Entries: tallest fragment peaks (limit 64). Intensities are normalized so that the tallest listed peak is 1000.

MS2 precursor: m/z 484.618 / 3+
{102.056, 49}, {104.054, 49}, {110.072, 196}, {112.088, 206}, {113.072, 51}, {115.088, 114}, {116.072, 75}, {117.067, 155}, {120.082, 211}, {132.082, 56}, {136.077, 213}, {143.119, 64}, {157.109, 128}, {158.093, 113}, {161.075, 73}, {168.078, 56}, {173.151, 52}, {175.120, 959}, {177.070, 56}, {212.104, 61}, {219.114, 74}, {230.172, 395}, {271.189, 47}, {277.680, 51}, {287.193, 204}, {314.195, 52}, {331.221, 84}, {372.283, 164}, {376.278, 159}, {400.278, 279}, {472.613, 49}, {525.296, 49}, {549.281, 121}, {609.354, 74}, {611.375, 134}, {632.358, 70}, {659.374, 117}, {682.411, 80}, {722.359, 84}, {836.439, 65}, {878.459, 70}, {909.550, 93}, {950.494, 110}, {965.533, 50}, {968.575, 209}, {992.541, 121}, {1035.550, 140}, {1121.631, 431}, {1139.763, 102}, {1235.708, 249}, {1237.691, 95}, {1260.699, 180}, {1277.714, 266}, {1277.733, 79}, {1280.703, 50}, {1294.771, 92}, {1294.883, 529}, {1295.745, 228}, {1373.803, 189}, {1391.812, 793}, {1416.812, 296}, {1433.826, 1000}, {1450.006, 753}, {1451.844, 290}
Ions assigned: 112.088 -> immonium R-NH3, 157.109 -> y_1-H2O, 158.093 -> y_1-NH3, 175.120 -> y_1, 212.104 -> PGG internal, 230.172 -> intact tag, 287.193 -> b_1, 314.195 -> y_2-NH3, 331.221 -> y_2, 372.283 -> a_2, 400.278 -> b_2, 525.296 -> y_4-H2O, 611.375 -> b_5, 682.411 -> b_6, 909.550 -> b_8, 1035.550 -> y_10-NH3, 1121.631 -> b_10, 1260.699 -> b_11-NH3, 1277.733 -> b_11, 1451.844 -> precursor
Interpretation: [TMT6plex]-GIPGGAARPDRR, 99%
Mods: a TMT 6/10/11-plex tag on the N-terminus
Explained intensity: 35%
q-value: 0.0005
Measured neutral mass: 1450.832 Da

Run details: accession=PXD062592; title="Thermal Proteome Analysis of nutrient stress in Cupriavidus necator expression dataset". The specimen is from Cupriavidus necator H16. Sample details: strain: H16; material: cells. Digestion was done with trypsin. The instrument in this experiment was Q Exactive. Processing: isotope clusters collapsed and converted to charge 1; other peaks left as measured.